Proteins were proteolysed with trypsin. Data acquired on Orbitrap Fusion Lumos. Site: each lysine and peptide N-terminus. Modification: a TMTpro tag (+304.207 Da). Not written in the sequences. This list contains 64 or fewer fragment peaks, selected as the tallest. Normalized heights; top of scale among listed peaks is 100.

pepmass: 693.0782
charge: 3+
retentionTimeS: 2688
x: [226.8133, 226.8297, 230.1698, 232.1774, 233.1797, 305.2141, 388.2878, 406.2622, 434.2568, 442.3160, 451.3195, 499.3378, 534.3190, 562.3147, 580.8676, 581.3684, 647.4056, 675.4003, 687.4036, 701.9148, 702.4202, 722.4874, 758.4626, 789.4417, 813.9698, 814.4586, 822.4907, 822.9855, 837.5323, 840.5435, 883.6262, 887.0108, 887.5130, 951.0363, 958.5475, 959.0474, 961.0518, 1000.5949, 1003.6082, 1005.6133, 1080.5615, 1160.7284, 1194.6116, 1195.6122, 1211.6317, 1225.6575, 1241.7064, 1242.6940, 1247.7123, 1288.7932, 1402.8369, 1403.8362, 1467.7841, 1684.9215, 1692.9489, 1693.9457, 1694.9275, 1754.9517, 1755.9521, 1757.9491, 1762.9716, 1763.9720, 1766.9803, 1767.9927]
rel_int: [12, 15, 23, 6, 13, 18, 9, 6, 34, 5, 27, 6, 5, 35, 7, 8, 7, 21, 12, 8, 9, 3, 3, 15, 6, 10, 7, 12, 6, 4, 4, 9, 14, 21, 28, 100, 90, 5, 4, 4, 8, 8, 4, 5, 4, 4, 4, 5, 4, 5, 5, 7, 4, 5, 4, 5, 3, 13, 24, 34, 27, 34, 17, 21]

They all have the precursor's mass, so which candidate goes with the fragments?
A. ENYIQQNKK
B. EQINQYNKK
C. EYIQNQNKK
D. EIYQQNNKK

Best fit: B
Matching b and y ions: 9 for A, 18 for B, 9 for C and 9 for D.

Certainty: 99%
Ion assignments: 305.2141 intact tag, 406.2622 a1, 434.2568 b1, 442.3160 y2^2+, 451.3195 y1, 499.3378 y3^2+, 534.3190 a2, 562.3147 b2, 580.8676 y4^2+, 581.3684 y4^2+ isotope, 647.4056 a3, 675.4003 b3, 687.4036 precursor-NH3^3+, 701.9148 y6^2+, 702.4202 y6^2+ isotope, 758.4626 y7^2+, 789.4417 b4, 813.9698 b8^2+, 822.4907 y8^2+, 822.9855 y8^2+ isotope, 883.6262 y2, 1080.5615 b6, 1160.7284 y4, 1194.6116 b7, 1195.6122 b7 isotope, 1288.7932 y5, 1402.8369 y6, 1403.8362 y6 isotope